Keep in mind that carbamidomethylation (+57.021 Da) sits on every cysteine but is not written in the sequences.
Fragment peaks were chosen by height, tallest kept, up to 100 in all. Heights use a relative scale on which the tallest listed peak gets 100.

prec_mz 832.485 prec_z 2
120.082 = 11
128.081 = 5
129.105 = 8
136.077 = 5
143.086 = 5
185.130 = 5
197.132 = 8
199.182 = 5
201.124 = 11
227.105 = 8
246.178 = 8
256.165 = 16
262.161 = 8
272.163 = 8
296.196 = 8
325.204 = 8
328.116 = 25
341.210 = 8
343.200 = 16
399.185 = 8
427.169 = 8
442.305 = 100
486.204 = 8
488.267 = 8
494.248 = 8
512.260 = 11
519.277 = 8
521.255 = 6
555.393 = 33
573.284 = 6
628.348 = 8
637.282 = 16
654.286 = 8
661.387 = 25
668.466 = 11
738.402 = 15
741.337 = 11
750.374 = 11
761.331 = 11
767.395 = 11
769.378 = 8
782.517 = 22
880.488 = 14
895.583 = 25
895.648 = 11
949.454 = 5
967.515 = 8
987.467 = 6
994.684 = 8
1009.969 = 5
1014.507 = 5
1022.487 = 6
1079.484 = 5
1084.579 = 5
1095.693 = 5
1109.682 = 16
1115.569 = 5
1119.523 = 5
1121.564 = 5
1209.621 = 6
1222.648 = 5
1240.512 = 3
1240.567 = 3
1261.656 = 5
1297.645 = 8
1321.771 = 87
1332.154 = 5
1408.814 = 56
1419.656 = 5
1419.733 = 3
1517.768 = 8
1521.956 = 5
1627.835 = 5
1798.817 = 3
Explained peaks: y2 (246.178); y4 (442.305); y5 (555.393); y6 (668.466); y7 (782.517); y8 (895.583); y9 (994.684); y10 (1109.682); y12 (1321.771); y12++ (661.387); y13 (1408.814); b3 (256.165); b4 (343.200); b8 (769.378); b12 (1222.648); internal-AI (185.130); internal-IS (201.124); internal-AIS (272.163); internal-PVV (296.196); internal-PDD (328.116)
Suggested sequence: AAISPDDVLNILPVVK
Match confidence: 99%
Mods: none
Molecular formula: C76H130N18O23
Matched intensity: 56%
Cleavages seen: 10 of 15
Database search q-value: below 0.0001
Measured neutral mass: 1662.955 Da

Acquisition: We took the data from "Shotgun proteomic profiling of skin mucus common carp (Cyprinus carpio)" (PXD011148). The sample originates from Cyprinus carpio. The study examines how common carp skin mucus proteins change after exposure to the ciliate parasite Ichthyophthirius multifiliis. Fish were exposed by cohabitation with naturally infected gourami, and their skin mucus was sampled at 1 and 9 days post-exposure, alongside non-exposed controls (3 fish per group). Recorded for this sample: material: skin mucus; treatment: Ichthyophthirius multifiliis exposure by cohabitation; time: 9 days post-exposure; group: exposed 9 days. The protease used was trypsin. The peptides were measured on TripleTOF 5600.